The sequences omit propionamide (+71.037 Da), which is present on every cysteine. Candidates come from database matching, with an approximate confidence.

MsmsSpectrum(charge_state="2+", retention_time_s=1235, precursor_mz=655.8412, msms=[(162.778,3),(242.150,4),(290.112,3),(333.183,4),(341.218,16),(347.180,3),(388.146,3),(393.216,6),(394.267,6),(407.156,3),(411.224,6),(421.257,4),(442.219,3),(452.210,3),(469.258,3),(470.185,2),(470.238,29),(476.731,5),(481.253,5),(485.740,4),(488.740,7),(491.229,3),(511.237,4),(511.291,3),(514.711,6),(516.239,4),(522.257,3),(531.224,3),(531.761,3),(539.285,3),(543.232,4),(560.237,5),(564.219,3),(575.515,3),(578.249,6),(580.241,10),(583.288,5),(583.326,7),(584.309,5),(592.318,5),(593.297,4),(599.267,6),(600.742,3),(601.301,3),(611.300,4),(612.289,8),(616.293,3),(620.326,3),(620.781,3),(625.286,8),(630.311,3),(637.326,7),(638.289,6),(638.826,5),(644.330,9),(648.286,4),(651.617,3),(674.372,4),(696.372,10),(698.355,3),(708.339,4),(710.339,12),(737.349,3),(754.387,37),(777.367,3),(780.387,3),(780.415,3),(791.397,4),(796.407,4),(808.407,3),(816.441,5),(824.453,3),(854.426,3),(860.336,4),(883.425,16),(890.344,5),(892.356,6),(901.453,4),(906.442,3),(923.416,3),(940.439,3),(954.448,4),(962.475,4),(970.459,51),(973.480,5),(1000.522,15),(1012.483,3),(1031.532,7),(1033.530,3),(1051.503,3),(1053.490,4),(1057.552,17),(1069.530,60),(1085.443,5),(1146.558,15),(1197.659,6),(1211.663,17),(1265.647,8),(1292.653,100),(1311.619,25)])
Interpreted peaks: y10 (1069.530); y9 (970.459); y7 (754.387); y4 (470.238); y8 (883.425); b3 (341.218); b11-H2O (1146.558); b7-H2O (710.339); y5 (583.326); b10-H2O (1031.532); b4-NH3 (411.224); y11-NH3^2+ (583.288); y9-H2O^2+ (476.731); y9^2+ (485.740); b2 (242.150); y3 (333.183); b5-H2O (539.285); y8^2+ (442.219); SEGN internal (388.146); y7-NH3 (737.349); y10-H2O (1051.503)
Hits: {"QLVSEGNIHADK": "firm, 99%"}
Chemical formula: C55H91N17O20
Theoretical neutral mass: 1309.6626 Da
Error: +4.0 ppm
Protein match: Spectrin beta chain, non-erythrocytic 2 (SPTBN2, O15020)
Residues: 1237-1248
Protein's organism: Homo sapiens
Order not shown by the fragments: Q1-L2, G6-N7, A10-K12

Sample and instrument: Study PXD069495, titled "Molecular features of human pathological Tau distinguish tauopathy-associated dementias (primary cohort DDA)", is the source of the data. Material from Homo sapiens was analysed. Pathological Tau was isolated from post-mortem brains of people with different tauopathies (Alzheimer disease, familial AD, chronic traumatic encephalopathy, corticobasal degeneration, Pick's disease, progressive supranuclear palsy, dementia with Lewy bodies) and healthy controls to map disease-specific post-translational modifications. This subset holds data-dependent acquisition runs of sarkosyl-insoluble Tau fractions from Alzheimer disease and chronic traumatic encephalopathy cases. Sample conditions: material: cerebral cortex; clinical group: Alzheimer disease; extract: sarkosyl-insoluble fraction. Digestion of the proteins employed trypsin. The instrument was timsTOF Pro.